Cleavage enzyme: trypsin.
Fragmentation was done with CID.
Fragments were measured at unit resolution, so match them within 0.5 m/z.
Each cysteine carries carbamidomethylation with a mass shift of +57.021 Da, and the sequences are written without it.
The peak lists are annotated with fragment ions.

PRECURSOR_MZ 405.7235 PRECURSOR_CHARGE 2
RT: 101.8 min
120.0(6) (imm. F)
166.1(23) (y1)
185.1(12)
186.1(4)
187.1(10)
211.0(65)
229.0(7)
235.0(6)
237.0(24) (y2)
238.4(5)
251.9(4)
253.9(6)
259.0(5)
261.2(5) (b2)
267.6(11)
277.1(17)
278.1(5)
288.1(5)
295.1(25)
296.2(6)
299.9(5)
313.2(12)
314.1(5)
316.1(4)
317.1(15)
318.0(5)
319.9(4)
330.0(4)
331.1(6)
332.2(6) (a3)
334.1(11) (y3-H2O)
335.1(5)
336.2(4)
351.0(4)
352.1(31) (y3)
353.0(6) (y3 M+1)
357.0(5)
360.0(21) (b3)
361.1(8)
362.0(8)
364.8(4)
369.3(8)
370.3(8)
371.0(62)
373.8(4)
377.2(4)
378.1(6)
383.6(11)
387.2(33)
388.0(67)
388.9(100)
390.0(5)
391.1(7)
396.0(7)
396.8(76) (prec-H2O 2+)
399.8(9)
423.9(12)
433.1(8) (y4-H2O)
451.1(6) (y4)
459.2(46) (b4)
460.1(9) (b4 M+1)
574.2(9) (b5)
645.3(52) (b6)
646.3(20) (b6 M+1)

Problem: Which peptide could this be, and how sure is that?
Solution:
1) LFVVDAF - 0.95

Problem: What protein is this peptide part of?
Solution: Phosphoenolpyruvate carboxykinase (ATP) (pckA, Q8X733), residues 118 to 124.

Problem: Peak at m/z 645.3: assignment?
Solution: m/z 645.3 = b6; the first 6 residues (LFVVDA), charge 1+.

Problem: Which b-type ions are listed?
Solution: b2, b3, b4, b5 and b6.